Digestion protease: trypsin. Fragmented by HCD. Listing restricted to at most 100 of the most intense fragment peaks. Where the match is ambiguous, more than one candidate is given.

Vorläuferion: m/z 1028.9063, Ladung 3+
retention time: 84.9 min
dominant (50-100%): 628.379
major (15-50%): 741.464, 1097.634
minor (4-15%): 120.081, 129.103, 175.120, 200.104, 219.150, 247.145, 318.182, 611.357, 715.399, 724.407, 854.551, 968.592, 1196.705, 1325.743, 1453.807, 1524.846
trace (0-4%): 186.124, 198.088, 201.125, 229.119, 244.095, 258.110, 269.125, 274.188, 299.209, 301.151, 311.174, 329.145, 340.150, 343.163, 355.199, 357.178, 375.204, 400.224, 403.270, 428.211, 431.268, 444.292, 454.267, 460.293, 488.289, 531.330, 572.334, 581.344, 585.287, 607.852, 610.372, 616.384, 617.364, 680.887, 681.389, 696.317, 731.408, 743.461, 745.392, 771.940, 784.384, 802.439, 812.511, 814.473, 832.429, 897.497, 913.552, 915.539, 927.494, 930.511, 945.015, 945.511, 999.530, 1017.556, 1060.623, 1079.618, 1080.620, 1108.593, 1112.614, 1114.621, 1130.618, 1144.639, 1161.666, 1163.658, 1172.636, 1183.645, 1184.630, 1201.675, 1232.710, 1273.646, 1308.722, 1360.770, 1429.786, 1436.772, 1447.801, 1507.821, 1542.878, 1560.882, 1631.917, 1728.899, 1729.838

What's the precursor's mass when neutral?
A neutral mass of 3083.697 Da follows from (m/z − 1.00728) × 3.

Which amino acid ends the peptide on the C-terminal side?
It is arginine (R).

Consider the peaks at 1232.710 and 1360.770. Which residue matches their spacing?
With a residue mass of 128.059, glutamine (Q) matches the gap of 128.060.

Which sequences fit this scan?
  VFALGKPVTFTAQSIAQEVENLIPSGLVR (prob. 0.99)

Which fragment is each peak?
mz,ion
175.120,y1
274.188,y2
444.292,y4
531.330,y5
628.379,y6
741.464,y7
854.551,y8
968.592,y9
1097.634,y10
1196.705,y11
1325.743,y12
1453.807,y13
1524.846,y14
247.145,b2
318.182,b3
431.268,b4
488.289,b5
616.384,b6
812.511,b8
913.552,b9
1060.623,b10
1161.666,b11
581.344,b11++
1232.710,b12
1360.770,b13
680.887,b13++
1447.801,b14
724.407,b14++
1560.882,b15
1631.917,b16
945.015,b18++
1172.636,b22++
610.372,y6-H2O
611.357,y6-NH3
1079.618,y10-H2O
1308.722,y12-NH3
1436.772,y13-NH3
1507.821,y14-NH3
1144.639,b11-NH3
572.334,b11-H2O++
607.852,b12-H2O++
1429.786,b14-H2O
715.399,b14-H2O++
1542.878,b15-H2O
771.940,b15-H2O++
219.150,a2
403.270,a4
460.293,a5
186.124,int. GK
200.104,int. AQ
201.125,int. VT
229.119,int. EV
244.095,int. EN
258.110,int. QE
299.209,int. LGK
301.151,int. TAQ
329.145,int. AQE
343.163,int. VEN
355.199,int. IPSG
357.178,int. QEV
454.267,int. PSGLV
120.081,F immonium
681.389,b13++ 13C
945.511,b18++ 13C
1080.620,y10-H2O 13C

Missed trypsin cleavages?
No site was missed.

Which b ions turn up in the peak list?
b2, b3, b4, b5, b6, b8, b9, b10, b11, b12, b13, b14, b15, b16, b18 and b22.

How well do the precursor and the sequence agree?
Computed m/z 1028.9079, giving -1.6 ppm error.